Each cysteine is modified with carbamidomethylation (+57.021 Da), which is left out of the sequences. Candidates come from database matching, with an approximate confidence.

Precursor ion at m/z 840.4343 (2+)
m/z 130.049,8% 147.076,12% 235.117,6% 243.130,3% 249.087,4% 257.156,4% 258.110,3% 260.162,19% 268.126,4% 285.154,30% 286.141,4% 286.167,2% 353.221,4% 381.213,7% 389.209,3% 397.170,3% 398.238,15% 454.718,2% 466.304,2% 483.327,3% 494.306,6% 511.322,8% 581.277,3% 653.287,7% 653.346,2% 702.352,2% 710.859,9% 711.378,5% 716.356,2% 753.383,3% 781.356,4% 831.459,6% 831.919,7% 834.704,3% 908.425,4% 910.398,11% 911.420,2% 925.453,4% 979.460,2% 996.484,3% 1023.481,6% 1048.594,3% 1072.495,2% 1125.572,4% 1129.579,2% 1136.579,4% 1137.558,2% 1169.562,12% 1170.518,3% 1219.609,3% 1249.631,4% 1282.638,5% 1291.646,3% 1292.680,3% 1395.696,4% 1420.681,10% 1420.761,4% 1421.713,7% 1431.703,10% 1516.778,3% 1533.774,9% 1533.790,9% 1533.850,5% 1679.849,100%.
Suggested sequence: NGLLLPHTTTDQELQ (prob. 99%)
Calculated mass: 1678.8526 Da
Mass error: +0.9 ppm
Explained intensity: 68%
Cleavage: one end was not made by the enzyme
Interpreted peaks: 1679.85 prec; 285.15 b3; 260.16 y2; 398.24 b4; 147.08 y1; 1169.56 y10; 1420.68 b13; 1533.79 b14; 710.86 b13^2; 130.05 y1-NH3; 511.32 b5; 831.92 prec-NH3^2; 653.29 internal PHTTTD; 381.21 b4-NH3; 235.12 internal PH; 494.31 b5-NH3; 1282.64 y11; 1395.70 y12; 268.13 b3-NH3; 483.33 a5; 1291.65 b12; 243.13 y2-NH3; 258.11 internal QE; 389.21 y3; 1048.59 b10; 1516.78 b14-NH3; 702.35 b13-NH3^2; 1072.50 y9

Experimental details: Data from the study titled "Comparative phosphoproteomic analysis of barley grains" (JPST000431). Conditions of this sample: organism: Hordeum vulgare; material: seed embryo; extract: phosphopeptide enrichment (HAMMOC). Proteins were digested with trypsin. The data come from TripleTOF 5600.